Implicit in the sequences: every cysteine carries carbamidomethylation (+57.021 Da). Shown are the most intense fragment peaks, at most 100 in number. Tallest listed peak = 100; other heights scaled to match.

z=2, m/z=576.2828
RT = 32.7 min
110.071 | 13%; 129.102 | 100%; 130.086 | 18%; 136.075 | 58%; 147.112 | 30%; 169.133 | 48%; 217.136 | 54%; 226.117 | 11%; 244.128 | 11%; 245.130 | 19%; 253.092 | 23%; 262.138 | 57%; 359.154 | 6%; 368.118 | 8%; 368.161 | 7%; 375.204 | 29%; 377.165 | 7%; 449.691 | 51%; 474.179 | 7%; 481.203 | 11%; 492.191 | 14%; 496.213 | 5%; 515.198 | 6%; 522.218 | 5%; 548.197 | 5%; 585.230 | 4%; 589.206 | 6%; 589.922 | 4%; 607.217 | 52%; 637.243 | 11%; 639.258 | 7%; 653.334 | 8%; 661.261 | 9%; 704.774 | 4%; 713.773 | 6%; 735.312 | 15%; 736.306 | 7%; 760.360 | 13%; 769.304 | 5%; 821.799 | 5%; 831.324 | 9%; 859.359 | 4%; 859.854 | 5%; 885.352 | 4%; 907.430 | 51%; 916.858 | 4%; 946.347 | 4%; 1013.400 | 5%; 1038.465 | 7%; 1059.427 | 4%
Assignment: LMFEQQPMK (confidence 0.99)
Calculated monoisotopic mass: 1150.5515 Da
Fragment annotation: 129.10: y(1)-18 | 217.14: a(2) | 907.43: y(7) | 147.11: y(1) | 375.20: y(3) | 245.13: b(2) | 130.09: y(1)-17 | 760.36: y(6) | 1038.47: y(8)

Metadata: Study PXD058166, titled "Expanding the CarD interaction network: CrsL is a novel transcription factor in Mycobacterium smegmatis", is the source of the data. Organism: Mycolicibacterium smegmatis. FLAG pull-downs were used to find interaction partners of the essential transcription factor CarD and of ApeB in Mycobacterium smegmatis. Eluates from CarD-FLAG, ApeB-FLAG and untagged wild-type strains were analysed at exponential and stationary growth phase, one run each. Recorded for this sample: material: cells; genotype: CarD-FLAG; treatment: anhydrotetracycline induction; dose: 1 ng/mL anhydrotetracycline; time: stationary phase (24 h); medium: Middlebrook 7H9 with 0.2% glycerol and 0.05% Tween 80; extract: anti-FLAG immunoprecipitation eluate. Digest: trypsin. Fragmentation by HCD; spectra measured on Orbitrap Fusion Lumos.